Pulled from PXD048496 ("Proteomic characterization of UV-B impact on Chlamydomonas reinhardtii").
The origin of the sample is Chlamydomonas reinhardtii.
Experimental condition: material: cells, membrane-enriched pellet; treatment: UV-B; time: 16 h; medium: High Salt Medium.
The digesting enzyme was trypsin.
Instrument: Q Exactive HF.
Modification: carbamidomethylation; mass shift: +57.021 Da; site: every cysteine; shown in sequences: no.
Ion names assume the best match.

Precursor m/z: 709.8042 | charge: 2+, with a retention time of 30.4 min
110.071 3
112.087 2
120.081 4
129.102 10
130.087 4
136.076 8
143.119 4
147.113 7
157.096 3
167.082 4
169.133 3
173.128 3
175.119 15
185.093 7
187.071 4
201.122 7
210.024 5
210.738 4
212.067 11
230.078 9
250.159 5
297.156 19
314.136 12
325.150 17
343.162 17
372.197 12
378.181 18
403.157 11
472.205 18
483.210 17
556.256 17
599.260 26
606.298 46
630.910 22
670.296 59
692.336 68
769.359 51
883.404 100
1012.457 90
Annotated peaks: 112.087 immonium R-NH3 | 136.076 immonium Y | 175.119 y1 | 212.067 b2-H2O | 230.078 b2 | 325.150 b3-H2O | 343.162 b3 | 372.197 y3-CH4SO | 472.205 b4 | 599.260 y4 | 606.298 y5-CH4SO | 670.296 y5 | 769.359 y6-CH4SO | 883.404 y7-CH4SO | 1012.457 y8-CH4SO
Hits: {"[Formyl]-NSLENYAYNM[Oxidation]R": "90%"}
Bonds covered: 6 of 10; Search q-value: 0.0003